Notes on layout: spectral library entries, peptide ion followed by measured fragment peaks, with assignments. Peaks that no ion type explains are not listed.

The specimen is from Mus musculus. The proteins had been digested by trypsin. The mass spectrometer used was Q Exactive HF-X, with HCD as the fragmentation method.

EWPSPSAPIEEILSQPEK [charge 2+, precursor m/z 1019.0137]
157.097 / 24 (internal PS-CO)
159.092 / 21 (immonium W)
167.082 / 16 (internal PS-H2O)
185.092 / 39 (internal PS)
238.119 / 25 (internal PSA-H2O)
256.128 / 16 (internal PSA)
288.135 / 26 (a2)
298.118 / 19 (b2-H2O)
316.128 / 26 (b2)
369.178 / 11 (internal PSPS)
373.209 / 45 (y3)
440.214 / 20 (internal PSPSA)
588.298 / 23 (y5)
641.850 / 12 (y11 2+)
701.385 / 15 (y6)
769.411 / 54 (y14 2+)
814.477 / 13 (y7)
861.454 / 34 (y16 2+)
1072.545 / 14 (y9)
1282.690 / 100 (y11)
1353.724 / 15 (y12)
1440.769 / 11 (y13)
1537.812 / 46 (y14)
1624.846 / 11 (y15)
1721.897 / 18 (y16)
Confidence in the match: confident

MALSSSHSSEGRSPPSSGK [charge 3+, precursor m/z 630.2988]
130.086 / 7 (y1-NH3)
147.113 / 16 (y1)
175.090 / 71 (a2)
203.085 / 99 (b2)
204.134 / 12 (y2)
316.169 / 23 (b3)
399.161 / 4 (internal SSSH)
436.732 / 11 (y9 2+)
525.244 / 15 (y16 3+)
562.940 / 25 (y17 3+)
572.302 / 17 (y6)
586.618 / 17 (y18 3+)
656.814 / 23 (y13 2+)
700.330 / 25 (y14 2+)
743.847 / 39 (y15 2+)
787.363 / 100 (y16 2+)
843.904 / 60 (y17 2+)
872.466 / 20 (y9)
879.425 / 36 (y18 2+)
1088.528 / 9 (y11)
1175.566 / 17 (y12)
Confidence in the match: confident